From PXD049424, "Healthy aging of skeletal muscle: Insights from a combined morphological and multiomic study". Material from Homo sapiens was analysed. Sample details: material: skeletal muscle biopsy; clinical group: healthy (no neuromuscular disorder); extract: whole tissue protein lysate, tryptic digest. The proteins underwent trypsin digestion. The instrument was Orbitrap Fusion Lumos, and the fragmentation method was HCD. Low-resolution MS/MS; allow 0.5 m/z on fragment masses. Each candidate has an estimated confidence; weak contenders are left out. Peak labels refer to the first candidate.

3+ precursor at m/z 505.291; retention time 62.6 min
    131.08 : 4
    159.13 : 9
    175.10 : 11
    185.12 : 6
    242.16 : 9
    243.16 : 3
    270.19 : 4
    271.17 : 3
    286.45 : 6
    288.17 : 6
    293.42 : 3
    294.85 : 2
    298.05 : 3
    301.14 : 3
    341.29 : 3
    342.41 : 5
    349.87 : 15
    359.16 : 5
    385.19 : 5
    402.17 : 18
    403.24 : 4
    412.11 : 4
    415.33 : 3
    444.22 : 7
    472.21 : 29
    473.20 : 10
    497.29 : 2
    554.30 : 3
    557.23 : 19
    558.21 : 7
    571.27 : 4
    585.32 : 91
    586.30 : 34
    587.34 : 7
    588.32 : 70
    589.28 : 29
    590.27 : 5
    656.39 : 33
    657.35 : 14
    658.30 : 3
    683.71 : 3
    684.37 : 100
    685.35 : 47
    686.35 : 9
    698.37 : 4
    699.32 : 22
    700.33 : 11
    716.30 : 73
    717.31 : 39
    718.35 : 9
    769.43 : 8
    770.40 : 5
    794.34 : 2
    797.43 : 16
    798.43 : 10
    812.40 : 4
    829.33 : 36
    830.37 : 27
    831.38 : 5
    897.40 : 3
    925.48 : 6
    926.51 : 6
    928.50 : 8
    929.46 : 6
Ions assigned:
mz,ion
175.10,y1
288.17,y2
402.17,y3
588.32,y4
716.30,y5
829.33,y6
415.33,y6++
928.50,y7
359.16,b3
472.21,b4
585.32,b5
684.37,b6
797.43,b7
925.48,b8
270.19,y2-H2O
385.19,y3-NH3
571.27,y4-NH3
698.37,y5-H2O
699.32,y5-NH3
812.40,y6-NH3
444.22,a4
557.23,a5
159.13,imm. W
403.24,y3 M+1
473.20,b4 M+1
586.30,b5 M+1
589.28,y4 M+1
685.35,b6 M+1
700.33,y5-NH3 M+1
717.31,y5 M+1
798.43,b7 M+1
Proposed sequence: RDSLLVIQWNIR as its M+1 isotope
Certainty: fair
Other contenders: RDSLLVIQ(+0.98)WNIR [speculative]
A deamidated peptide is hard to tell from a heavier isotope of the unmodified one.
Protein match: Myosin-7 (MYH7, P12883); Protein's organism: Homo sapiens; Neutral mass: 1512.851 Da (M+1 peak)